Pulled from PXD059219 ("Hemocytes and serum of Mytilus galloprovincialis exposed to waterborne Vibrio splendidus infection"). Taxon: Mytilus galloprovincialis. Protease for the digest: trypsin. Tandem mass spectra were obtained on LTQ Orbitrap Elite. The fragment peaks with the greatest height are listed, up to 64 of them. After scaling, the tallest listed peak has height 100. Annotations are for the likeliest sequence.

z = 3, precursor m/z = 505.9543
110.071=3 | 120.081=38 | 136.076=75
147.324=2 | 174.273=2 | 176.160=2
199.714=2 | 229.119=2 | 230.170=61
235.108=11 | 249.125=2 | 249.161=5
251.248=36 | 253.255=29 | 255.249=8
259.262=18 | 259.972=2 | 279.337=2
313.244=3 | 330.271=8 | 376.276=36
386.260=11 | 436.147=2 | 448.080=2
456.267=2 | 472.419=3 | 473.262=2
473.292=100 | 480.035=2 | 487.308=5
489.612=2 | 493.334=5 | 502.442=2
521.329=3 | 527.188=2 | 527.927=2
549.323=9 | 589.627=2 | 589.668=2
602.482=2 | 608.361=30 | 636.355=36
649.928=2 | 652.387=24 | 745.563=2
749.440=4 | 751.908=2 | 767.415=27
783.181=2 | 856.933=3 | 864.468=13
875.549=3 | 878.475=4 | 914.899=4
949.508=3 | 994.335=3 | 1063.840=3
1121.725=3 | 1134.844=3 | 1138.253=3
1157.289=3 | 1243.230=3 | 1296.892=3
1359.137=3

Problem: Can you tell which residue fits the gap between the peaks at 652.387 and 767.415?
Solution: A gap of 115.028 fits aspartate (D), residue mass 115.027.

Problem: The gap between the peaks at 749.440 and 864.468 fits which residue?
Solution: Here the gap is 115.028, a match for aspartate (D) with its residue mass of 115.027.

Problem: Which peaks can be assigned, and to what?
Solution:
- 376.276: y1 +K[TMT6plex]
- 652.387: y3 +FE
- 767.415: y4 +D
- 473.292: b2 +DK[TMT6plex]
- 636.355: b3 +Y
- 749.440: b4 +L
- 864.468: b5 +D
- 487.308: y2-H2O
- 456.267: b2-NH3
- 608.361: a3
- 229.119: internal-LD
- 493.334: internal-K[TMT6plex]Y-CO
- 521.329: internal-K[TMT6plex]Y
- 120.081: imm. F
- 136.076: imm. Y
- 230.170: cleaved tag

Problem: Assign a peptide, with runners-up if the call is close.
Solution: DK[TMT6plex]YLDFEK[TMT6plex]
Confidence: confident, 98%

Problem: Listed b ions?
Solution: b2, b3, b4 and b5.

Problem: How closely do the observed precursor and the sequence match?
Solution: The deviation from the calculated m/z of 505.9535 is +1.6 ppm.